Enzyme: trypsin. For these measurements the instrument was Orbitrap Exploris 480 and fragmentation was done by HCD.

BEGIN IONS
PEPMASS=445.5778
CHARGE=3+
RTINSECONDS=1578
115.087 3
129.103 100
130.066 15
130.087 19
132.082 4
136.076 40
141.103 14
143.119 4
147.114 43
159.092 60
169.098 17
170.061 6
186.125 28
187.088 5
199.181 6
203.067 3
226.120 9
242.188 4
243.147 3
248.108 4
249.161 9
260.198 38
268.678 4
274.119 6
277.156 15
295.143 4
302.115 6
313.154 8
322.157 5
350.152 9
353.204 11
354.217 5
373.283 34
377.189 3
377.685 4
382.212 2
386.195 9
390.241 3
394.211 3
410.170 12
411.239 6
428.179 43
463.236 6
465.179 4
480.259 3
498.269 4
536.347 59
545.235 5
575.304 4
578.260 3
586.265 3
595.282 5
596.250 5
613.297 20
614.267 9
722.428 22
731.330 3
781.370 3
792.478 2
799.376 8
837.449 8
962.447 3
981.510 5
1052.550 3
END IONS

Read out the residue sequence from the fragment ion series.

The 3+ precursor ion, m/z 445.5778, has neutral mass 1333.712 Da.

From the C-terminus, the y series, with water plus one proton (19.018) as its origin:
y1 147.114: +128.096 = K
y2 260.198: +113.084 = L/I
y3 373.283: +113.085 = L/I
y4 536.347: +163.064 = Y
y5 722.428: +186.081 = W
y6 837.449: +115.021 = D
y8 981.510: +144.061 = a gap that may be G + S (this step gives no order)
y9 1052.550: +71.040 = A
The gap from the last y ion to the whole peptide (MH+) is 282.17, which corresponds to an unresolved gap

The b series is read from the N-terminus and starts from a proton (1.007):
b2 186.125: +185.118 = a gap that may be G + K (this step gives no order)
b4 354.217: +168.092 = a gap that may be A + P (this step gives no order)
b5 411.239: +57.022 = G
b6 498.269: +87.030 = S
b7 613.297: +115.028 = D
b8 799.376: +186.079 = W
b9 962.447: +163.071 = Y
Beyond the last b ion, up to the whole peptide (MH+, less water): 354.26 = an unresolved gap

The complement of y 1052.550 lies 97.05 from b 186.125: P

Reading, N- to C-terminus: [185.118 Da]PAGSDWYLLK (unresolved stretches are given as masses). Leu and Ile weigh the same, so both are written L.

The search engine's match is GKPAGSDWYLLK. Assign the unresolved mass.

GK accounts for the 185.118 gap (calc. 185.116).
Total: 1333.703 Da calculated, 1333.712 Da from the precursor.

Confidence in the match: very strong, 99%
Peaks accounted for: {"147.114": "y1", "260.198": "y2", "373.283": "y3", "536.347": "y4", "268.678": "y4 2+", "722.428": "y5", "837.449": "y6", "981.510": "y8", "1052.550": "y9", "575.304": "y10 2+", "186.125": "b2", "354.217": "b4", "411.239": "b5", "498.269": "b6", "613.297": "b7", "799.376": "b8", "962.447": "b9", "129.103": "y1-H2O", "130.087": "y1-NH3", "242.188": "y2-H2O", "353.204": "y5-NH3 2+", "169.098": "b2-NH3", "394.211": "b5-NH3", "480.259": "b6-H2O", "595.282": "b7-H2O", "781.370": "b8-H2O", "203.067": "SD internal", "226.120": "PAG internal", "249.161": "YL-CO internal", "274.119": "DW-CO internal", "277.156": "YL internal", "302.115": "DW internal", "313.154": "PAGS internal", "322.157": "WY-CO internal", "350.152": "WY internal", "390.241": "YLL internal", "428.179": "PAGSD internal", "463.236": "WYL internal", "465.179": "DWY internal", "578.260": "DWYL internal", "136.076": "Y immonium", "159.092": "W immonium"}